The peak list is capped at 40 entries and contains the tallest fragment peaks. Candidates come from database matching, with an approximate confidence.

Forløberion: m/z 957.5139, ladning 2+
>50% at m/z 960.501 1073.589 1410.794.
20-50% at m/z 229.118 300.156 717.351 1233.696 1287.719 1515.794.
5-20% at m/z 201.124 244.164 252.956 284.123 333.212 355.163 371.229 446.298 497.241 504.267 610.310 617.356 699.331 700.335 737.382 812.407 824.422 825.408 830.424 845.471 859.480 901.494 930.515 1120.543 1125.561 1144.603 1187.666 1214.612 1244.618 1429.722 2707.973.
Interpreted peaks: 201.124 = a_2; 229.118 = b_2; 300.156 = b_3; 504.267 = y_4; 617.356 = y_5; 859.480 = y_7; 930.515 = y_8; 1144.603 = y_10; 1515.794 = y_14
Candidate sequences:
  LDAVSGNLDVALEILEDK	90%
Formula: C83H140N20O31 | Calculated monoisotopic mass: 1912.9993 Da | Bond coverage: 8 of 17 | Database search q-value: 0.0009 | Source protein: Aminomethyltransferase (NEMVEDRAFT_v1g137645, A7SY95) | Organism: Nematostella vectensis | Residues whose order the peaks leave open: L1-D2, S5-L8, D9-V10, L12-E13, L15-K18

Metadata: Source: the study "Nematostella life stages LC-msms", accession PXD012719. Sample species: Nematostella vectensis. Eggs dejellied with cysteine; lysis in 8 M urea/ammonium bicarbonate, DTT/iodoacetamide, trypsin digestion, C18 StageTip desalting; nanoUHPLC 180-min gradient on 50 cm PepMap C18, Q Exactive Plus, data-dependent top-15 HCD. Protease: trypsin. Multiply charged fragments may be listed at their singly charged m/z, since the data were charge-deconvoluted.